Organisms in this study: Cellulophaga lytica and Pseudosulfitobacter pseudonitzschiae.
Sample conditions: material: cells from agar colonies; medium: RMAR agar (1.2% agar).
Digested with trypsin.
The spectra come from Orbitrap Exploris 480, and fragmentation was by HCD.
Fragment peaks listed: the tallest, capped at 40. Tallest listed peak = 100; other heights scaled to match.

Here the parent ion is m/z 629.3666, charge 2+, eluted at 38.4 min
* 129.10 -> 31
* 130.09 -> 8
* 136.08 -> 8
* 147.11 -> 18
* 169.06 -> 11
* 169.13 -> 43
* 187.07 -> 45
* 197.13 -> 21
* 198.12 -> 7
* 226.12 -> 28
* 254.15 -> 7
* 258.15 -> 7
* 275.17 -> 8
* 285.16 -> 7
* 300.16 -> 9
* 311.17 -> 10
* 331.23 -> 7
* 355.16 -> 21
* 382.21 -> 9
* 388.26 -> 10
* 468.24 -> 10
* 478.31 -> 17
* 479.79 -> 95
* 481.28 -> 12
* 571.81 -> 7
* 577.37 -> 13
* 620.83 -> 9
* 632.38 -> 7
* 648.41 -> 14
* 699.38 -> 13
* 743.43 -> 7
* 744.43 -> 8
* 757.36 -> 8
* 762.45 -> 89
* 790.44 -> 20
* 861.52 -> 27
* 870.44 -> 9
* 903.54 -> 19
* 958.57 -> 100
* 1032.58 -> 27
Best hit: EGLPVNAVFALK
Probability: 0.99
Next best: none
Elemental formula: C59H96N14O16
Monoisotopic mass: 1256.7129 Da
Protein: TonB-dependent receptor plug (Celly_1441, F0RID7)
Protein positions: 866-877
Protein's organism: Cellulophaga lytica
Measured neutral mass: 1256.719 Da
Residues whose order the peaks leave open: E1-G2, A10-L11
Assigned peaks: 129.10 y(1)-H2O, 130.09 y(1)-NH3, 147.11 y(1), 169.06 b(2)-H2O, 169.13 internal PV-CO, 187.07 b(2), 197.13 internal PV, 285.16 internal VNA, 300.16 b(3), 311.17 internal PVN, 331.23 y(3), 382.21 internal PVNA, 478.31 y(4), 479.79 y(9) 2+, 481.28 internal PVNAV, 577.37 y(5), 648.41 y(6), 762.45 y(7), 861.52 y(8), 958.57 y(9)